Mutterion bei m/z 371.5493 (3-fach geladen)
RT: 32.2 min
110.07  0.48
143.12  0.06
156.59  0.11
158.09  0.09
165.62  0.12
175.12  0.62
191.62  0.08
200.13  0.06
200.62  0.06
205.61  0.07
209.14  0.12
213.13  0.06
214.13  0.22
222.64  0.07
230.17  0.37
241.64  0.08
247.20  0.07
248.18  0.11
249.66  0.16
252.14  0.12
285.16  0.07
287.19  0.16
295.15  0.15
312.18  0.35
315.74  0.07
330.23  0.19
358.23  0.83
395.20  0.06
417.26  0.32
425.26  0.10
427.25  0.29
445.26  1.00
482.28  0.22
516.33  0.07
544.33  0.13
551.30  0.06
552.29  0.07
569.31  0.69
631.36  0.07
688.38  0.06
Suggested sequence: [TMT6plex]-QSVSGLHR
Certainty: confident
Modified residues: a TMT 6/10/11-plex tag on the N-terminus | Molecular formula: C44[13C]4H82N15[15N]O14 | Calculated mass: 1111.6301 Da | Bond coverage: 7 of 7 | Protein match: Leucine-rich repeat-containing protein 47 (Lrrc47, Q505F5) | Organism: Mus musculus | Neutral mass: 1111.626 Da | Stretches of unproven order: none
Peak labels:
m/z 175.12: y1
m/z 312.18: y2
m/z 156.59: y2^2+
m/z 425.26: y3
m/z 213.13: y3^2+
m/z 482.28: y4
m/z 241.64: y4^2+
m/z 569.31: y5
m/z 285.16: y5^2+
m/z 358.23: b1
m/z 445.26: b2
m/z 544.33: b3
m/z 631.36: b4
m/z 688.38: b5
m/z 158.09: y1-NH3
m/z 295.15: y2-NH3
m/z 551.30: y5-H2O
m/z 552.29: y5-NH3
m/z 427.25: b2-H2O
m/z 330.23: a1
m/z 417.26: a2
m/z 516.33: a3
m/z 395.20: int SGLH
m/z 110.07: Imm-H
m/z 230.17: cleaved tag

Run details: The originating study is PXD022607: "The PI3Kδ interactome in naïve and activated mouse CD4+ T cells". Sampled organism(s): Mus musculus. Sample conditions: material: CD4+ T cell blasts; extract: streptavidin affinity purification; mixed: p110δ-AviTag vs control pull-down, unstimulated vs TCR-stimulated. Protease for the digest: trypsin. Data were collected with HCD fragmentation on Q Exactive Plus.